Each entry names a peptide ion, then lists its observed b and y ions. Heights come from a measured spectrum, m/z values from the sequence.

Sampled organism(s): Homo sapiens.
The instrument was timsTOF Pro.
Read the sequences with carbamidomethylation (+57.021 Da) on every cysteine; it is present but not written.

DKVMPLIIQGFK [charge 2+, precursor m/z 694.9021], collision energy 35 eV
244.129 [25] b2;
294.181 [28] y2;
343.198 [50] b3;
351.203 [35] y3;
474.238 [100] b4;
479.261 [51] y4;
571.291 [14] b5;
592.345 [23] y5;
684.375 [32] b6;
705.429 [9] y6;
797.459 [15] b7;
818.513 [29] y7;
910.543 [9] b8;
915.566 [37] y8;
1046.607 [23] y9;
1095.623 [27] b10;
1145.675 [30] y10

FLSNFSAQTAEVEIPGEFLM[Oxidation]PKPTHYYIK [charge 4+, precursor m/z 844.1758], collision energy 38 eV
461.245 [55] y7²⁺;
586.324 [81] y4;
609.303 [56] b5;
777.413 [53] y12²⁺;
824.430 [64] y6;
841.934 [92] y13²⁺;
870.445 [48] y14²⁺;
895.431 [65] b8;
918.971 [100] y15²⁺;
921.483 [59] y7;
975.513 [55] y16²⁺;
1040.035 [23] y17²⁺;
1049.578 [85] y8;
1067.516 [10] b10;
1089.569 [27] y18²⁺;
1146.631 [57] y9;
1196.558 [22] b11;
1406.750 [33] y11;
1424.669 [52] b13

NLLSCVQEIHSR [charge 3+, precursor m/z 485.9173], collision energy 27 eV
228.134 [57] b2;
262.151 [64] y2;
341.218 [43] b3;
385.201 [57] y6²⁺;
399.210 [55] y3;
434.735 [72] y7²⁺;
512.294 [71] y4;
514.751 [100] y8²⁺;
558.267 [47] y9²⁺;
588.281 [54] b5;
614.809 [40] y10²⁺;
641.316 [25] b11²⁺;
641.337 [81] y5;
769.395 [71] y6;
868.464 [59] y7;
1028.494 [22] y8;
1115.526 [39] y9

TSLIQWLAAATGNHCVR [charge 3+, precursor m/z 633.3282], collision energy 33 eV
302.171 [26] b3;
371.674 [23] y6²⁺;
415.255 [51] b4;
422.198 [42] y7²⁺;
434.218 [29] y3;
457.717 [19] y8²⁺;
528.754 [86] y10²⁺;
571.277 [32] y4;
585.296 [66] y11²⁺;
678.336 [85] y12²⁺;
685.320 [36] y5;
742.341 [50] y6;
742.365 [31] y13²⁺;
798.907 [9] y14²⁺;
842.477 [53] b7;
843.389 [100] y7;
855.449 [22] y15²⁺;
914.426 [33] y8;
985.463 [28] y9;
1056.500 [58] y10;
1169.584 [20] y11

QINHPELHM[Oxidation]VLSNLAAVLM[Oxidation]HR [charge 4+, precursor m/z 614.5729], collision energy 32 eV
286.652 [63] y4²⁺;
360.177 [71] b6²⁺;
459.213 [66] y3;
485.249 [39] b8²⁺;
493.252 [22] b4;
558.766 [94] b9²⁺;
572.297 [60] y4;
608.301 [60] b10²⁺;
664.843 [28] b11²⁺;
670.379 [52] y12²⁺;
671.366 [63] y5;
719.347 [25] b6;
742.403 [100] y6;
812.427 [13] y14²⁺;
813.440 [33] y7;
821.922 [33] b14²⁺;
832.431 [26] b7;
857.441 [65] b15²⁺;
969.490 [73] b8;
1116.526 [20] b9;
1240.683 [44] y11

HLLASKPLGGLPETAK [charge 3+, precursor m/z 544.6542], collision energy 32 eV
218.150 [10] y2;
251.150 [55] b2;
319.198 [46] y3;
364.234 [33] b3;
374.229 [33] b7²⁺;
430.771 [35] b8²⁺;
435.271 [94] b4;
448.240 [23] y4;
487.793 [25] b10²⁺;
491.782 [29] y10²⁺;
522.303 [36] b5;
544.335 [24] b11²⁺;
545.293 [100] y5;
555.830 [45] y11²⁺;
634.864 [32] y13²⁺;
650.398 [50] b6;
657.382 [40] b13²⁺;
658.377 [27] y6;
691.406 [18] y14²⁺;
707.906 [34] b14²⁺;
715.398 [34] y7;
747.451 [41] b7;
747.948 [27] y15²⁺;
772.420 [79] y8;
885.504 [32] y9;
974.578 [16] b10;
982.557 [32] y10;
1087.662 [11] b11;
1110.652 [26] y11;
1197.684 [30] y12

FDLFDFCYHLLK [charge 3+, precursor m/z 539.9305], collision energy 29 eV
263.103 [36] b2;
373.281 [25] y3;
490.755 [14] y7²⁺;
510.340 [26] y4;
523.255 [20] b4;
621.802 [32] y9²⁺;
673.403 [39] y5;
678.344 [35] y10²⁺;
833.434 [9] y6;
980.502 [100] y7;
1095.529 [31] y8

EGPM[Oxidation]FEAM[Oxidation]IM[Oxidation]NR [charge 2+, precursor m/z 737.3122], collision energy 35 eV
289.162 [72] y2;
436.197 [75] y3;
549.281 [53] y4;
696.317 [92] y5;
707.271 [31] b6;
767.354 [68] y6;
778.308 [28] b7;
896.396 [100] y7;
925.343 [35] b8;
1043.465 [51] y8;
1190.500 [15] y9

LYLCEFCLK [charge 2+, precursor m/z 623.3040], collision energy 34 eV
420.228 [62] y3;
567.296 [100] y4;
696.339 [48] y5;
856.369 [75] y6;
969.453 [22] y7